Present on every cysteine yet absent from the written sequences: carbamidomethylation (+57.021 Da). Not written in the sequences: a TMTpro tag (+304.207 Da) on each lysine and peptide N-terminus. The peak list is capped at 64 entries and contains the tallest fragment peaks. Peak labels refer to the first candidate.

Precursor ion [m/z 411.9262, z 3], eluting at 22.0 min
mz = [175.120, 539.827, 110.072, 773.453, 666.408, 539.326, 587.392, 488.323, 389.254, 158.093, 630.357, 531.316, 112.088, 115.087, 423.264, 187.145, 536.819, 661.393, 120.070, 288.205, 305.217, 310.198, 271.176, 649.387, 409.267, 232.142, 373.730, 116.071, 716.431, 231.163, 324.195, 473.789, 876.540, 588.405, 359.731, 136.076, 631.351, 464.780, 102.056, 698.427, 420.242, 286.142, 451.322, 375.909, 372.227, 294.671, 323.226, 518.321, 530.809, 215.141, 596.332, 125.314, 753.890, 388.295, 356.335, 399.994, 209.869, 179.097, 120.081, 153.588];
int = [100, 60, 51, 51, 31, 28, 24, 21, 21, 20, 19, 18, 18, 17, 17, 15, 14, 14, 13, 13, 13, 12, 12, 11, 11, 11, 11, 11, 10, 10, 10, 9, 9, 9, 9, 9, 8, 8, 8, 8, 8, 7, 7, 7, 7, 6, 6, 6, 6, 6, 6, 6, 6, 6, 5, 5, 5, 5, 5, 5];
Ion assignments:
y1 +R: 175.120
y2 +I: 288.205
y3 +T: 389.254
y4 +V: 488.323
y5 +V: 587.392
y6 +E: 716.431
y7 +G: 773.453
b1^2 +R: 231.163
b3^2 +GE: 324.195
b4^2 +V: 373.730
b5^2 +V: 423.264
b6^2 +T: 473.789
y1-NH3: 158.093
y2-NH3: 271.176
y3-NH3: 372.227
y6-H2O: 698.427
b3-NH3: 630.357
b6-H2O^2: 464.780
internal TI-CO: 187.145
internal TI: 215.141
internal GEV: 286.142
immonium E: 102.056
immonium R-NH3: 112.088
tag ion: 305.217
Matches: {"RGEVVTIR": "very high, 99%"}
Modified residues: only the fixed ones
Calculated mass: 1232.7526 Da
Intensity explained: 50%
Cleavages seen: 7 of 7
Source protein: Protein TMED8 (Tmed8, Q3UHI4)
Species: Mus musculus
Observed mass: 1232.757 Da
Residues the ladder does not order: none

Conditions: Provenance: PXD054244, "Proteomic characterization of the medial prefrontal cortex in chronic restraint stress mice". Taxonomy: Mus musculus. Sample conditions: material: medial prefrontal cortex. Protease for the digest: trypsin. Source instrument: Orbitrap Fusion Lumos.